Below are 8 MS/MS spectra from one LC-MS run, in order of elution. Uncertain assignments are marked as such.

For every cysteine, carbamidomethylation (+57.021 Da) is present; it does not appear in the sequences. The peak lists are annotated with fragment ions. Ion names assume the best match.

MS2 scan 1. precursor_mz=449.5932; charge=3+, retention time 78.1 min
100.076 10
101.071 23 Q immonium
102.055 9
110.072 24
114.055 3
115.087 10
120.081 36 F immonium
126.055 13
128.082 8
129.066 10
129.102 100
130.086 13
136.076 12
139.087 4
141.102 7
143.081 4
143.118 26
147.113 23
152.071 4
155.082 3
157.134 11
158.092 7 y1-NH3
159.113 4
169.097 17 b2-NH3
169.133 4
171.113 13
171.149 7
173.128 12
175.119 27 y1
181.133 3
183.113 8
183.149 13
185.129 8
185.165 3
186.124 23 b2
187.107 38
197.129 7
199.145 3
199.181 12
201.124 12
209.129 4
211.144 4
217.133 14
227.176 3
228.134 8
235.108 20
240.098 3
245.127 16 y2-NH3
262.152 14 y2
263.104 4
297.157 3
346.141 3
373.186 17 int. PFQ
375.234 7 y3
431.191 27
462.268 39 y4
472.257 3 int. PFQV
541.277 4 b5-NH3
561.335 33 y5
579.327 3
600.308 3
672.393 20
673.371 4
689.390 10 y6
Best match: GKPFQVQVSLSR isolated at M+1
Probability: 99%
Modified residues: none
Organism: Taeniopygia guttata

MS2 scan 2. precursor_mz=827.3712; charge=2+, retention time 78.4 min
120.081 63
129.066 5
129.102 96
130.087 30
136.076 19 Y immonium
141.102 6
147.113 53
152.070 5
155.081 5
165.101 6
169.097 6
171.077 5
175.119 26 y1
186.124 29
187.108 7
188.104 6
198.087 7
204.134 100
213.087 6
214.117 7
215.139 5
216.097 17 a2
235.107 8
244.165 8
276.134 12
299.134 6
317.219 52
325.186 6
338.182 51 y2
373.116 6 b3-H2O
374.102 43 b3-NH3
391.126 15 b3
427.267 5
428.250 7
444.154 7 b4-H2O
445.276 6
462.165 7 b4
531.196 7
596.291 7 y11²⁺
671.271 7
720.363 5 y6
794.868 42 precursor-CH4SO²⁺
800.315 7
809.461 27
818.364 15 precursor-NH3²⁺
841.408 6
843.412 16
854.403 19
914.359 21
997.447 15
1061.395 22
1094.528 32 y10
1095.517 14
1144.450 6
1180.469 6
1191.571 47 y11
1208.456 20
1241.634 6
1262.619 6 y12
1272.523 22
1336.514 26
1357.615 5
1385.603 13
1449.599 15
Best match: QDM[+15.9949]APPGGYGPIDYR isolated at M+1
Probability: 85%
Modified residues: oxidation on M3
Organism: Taeniopygia guttata

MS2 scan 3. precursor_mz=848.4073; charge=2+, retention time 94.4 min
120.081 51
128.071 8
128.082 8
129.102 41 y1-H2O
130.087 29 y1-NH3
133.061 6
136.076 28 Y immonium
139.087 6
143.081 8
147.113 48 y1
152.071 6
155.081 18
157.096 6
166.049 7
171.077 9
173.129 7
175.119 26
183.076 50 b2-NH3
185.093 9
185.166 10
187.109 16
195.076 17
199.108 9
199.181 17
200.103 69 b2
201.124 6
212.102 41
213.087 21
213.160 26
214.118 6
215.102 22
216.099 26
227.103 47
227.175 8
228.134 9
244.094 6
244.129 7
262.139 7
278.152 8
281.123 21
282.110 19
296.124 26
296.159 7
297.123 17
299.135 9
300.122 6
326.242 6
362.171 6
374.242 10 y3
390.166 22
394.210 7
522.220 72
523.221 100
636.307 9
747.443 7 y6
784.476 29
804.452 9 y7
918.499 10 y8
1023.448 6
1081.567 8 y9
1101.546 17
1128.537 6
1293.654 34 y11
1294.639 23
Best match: AQSDPDYNGPYLNLK isolated at M+1
Probability: 99%
Modified residues: none
Organism: Taeniopygia guttata

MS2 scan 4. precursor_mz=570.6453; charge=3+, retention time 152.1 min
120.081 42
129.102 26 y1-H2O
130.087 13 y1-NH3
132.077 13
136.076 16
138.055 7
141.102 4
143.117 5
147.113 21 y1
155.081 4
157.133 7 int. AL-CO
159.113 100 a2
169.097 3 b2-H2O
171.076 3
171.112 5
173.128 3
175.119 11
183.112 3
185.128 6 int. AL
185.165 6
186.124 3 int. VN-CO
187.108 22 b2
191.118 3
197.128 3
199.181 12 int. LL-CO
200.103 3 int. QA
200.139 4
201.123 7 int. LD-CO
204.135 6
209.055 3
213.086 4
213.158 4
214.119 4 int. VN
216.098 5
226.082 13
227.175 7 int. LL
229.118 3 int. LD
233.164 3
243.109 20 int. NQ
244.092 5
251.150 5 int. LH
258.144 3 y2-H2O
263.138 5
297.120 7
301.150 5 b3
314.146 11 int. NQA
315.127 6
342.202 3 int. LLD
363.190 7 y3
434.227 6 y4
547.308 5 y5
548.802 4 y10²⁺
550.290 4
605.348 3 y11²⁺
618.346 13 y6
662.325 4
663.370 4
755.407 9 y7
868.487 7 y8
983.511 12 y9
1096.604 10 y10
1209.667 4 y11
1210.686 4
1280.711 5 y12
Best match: SVNQALLDLHALASEK isolated at M+1
Probability: 98%
Modified residues: none
Organism: Taeniopygia guttata

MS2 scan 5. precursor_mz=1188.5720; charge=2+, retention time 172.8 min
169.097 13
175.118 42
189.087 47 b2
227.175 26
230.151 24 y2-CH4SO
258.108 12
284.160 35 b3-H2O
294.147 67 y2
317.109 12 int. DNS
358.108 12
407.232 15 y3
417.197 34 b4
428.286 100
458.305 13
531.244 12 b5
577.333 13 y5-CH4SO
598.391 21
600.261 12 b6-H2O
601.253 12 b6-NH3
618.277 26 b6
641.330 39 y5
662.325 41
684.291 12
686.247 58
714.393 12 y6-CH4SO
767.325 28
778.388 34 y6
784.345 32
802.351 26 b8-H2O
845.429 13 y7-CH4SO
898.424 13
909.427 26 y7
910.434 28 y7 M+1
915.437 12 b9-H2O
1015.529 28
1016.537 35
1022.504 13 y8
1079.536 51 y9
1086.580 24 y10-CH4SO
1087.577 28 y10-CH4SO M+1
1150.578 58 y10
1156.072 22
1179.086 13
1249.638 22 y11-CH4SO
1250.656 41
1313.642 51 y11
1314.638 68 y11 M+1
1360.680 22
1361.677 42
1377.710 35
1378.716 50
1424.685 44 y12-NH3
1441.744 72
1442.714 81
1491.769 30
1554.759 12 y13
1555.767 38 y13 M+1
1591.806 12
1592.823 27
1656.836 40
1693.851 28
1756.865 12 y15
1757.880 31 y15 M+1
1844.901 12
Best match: STIDNSTTIQYAGLMHSFIM[+15.9949]K isolated at M+2
Probability: 85%
Alternatives: STIDNSTTIQ[+0.9840]YAGLMHSFIM[+15.9949]K isolated at M+1 (confidence 10%)
The extra dalton could be deamidation or an isotope peak.
Modified residues: oxidation on M20
Organism: Taeniopygia guttata

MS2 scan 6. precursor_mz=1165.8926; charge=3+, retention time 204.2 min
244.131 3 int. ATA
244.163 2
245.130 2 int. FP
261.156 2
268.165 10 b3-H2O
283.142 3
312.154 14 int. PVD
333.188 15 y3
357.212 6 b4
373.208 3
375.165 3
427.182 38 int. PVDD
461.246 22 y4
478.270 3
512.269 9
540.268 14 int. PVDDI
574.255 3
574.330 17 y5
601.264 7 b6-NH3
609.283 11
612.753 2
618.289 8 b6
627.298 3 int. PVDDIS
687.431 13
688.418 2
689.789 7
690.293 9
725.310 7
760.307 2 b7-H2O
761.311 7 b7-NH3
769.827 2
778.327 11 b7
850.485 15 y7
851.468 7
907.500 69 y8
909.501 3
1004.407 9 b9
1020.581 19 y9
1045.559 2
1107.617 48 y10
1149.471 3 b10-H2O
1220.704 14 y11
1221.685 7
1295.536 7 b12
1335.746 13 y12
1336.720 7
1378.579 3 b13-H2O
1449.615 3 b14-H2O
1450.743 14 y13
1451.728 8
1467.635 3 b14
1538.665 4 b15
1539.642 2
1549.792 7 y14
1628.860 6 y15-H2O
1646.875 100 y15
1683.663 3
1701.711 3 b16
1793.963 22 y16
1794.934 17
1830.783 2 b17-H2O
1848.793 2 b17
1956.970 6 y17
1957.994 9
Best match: ATIANM[+15.9949]CPEYGATAAYFPVDDISIGYLIQTGR isolated at M+1
Probability: 99%
Modified residues: oxidation on M6
Organism: Taeniopygia guttata

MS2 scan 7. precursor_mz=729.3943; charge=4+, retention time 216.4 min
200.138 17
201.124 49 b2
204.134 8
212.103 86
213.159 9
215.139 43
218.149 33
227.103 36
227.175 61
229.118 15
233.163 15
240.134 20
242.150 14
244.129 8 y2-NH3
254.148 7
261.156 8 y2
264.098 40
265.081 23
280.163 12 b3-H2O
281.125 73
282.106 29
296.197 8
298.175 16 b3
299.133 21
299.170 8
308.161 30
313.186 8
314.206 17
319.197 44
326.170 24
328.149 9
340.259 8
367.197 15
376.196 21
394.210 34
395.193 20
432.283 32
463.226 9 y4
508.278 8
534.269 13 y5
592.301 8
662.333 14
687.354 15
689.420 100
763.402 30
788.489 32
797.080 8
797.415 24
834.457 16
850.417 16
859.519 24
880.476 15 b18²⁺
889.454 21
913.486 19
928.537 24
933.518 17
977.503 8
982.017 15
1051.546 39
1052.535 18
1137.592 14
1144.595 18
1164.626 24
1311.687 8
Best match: SIPEEGLPQGEAVKLPGGSLGFSKAMANK isolated at M+2
Probability: 50%

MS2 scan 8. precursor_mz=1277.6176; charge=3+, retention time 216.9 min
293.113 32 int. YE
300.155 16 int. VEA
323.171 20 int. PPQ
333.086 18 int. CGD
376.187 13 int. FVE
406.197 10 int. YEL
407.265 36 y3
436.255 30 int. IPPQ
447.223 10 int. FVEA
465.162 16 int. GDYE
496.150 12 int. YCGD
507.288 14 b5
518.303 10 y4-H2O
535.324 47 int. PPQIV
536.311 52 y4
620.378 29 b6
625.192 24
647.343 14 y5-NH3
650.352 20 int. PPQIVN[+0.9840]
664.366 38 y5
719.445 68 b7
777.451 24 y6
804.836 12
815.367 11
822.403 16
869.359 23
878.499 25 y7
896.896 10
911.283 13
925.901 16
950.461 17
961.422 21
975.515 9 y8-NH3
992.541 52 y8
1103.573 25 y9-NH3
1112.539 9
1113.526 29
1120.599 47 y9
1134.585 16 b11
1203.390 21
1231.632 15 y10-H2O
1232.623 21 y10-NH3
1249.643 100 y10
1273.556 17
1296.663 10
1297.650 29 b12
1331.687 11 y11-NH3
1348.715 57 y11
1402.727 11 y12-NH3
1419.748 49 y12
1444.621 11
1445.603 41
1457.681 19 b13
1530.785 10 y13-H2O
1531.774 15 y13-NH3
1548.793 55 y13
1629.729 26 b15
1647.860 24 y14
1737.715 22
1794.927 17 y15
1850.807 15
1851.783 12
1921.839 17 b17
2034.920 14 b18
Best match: AIPPQIVN[+0.9840]GDQYCGDYELFVEAVEQNTLQEFLK isolated at M+2
Probability: 85%
Alternatives: AIPPQIVNGDQ[+0.9840]YCGDYELFVEAVEQNTLQEFLK isolated at M+2 (confidence 5%)
Modified residues: deamidation on N8
Organism: Taeniopygia guttata

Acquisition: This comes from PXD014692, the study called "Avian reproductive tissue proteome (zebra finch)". Taxonomy: Taeniopygia guttata. The study characterises the germline-restricted chromosome (GRC) of the zebra finch and tests whether GRC-linked gene paralogs are translated. Testes from seven males and ovaries from two females were analysed by gel-fractionated shotgun proteomics, searching for peptides specific to GRC-linked versus autosomal paralogs. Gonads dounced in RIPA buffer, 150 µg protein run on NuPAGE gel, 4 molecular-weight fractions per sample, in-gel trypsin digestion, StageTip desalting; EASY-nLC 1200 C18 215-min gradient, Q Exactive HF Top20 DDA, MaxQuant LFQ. Experimental condition: run type: fraction series; extract: RIPA buffer protein extract, SDS-PAGE in-gel tryptic digest. The protein sample was treated with trypsin for digestion. Fragmentation: HCD.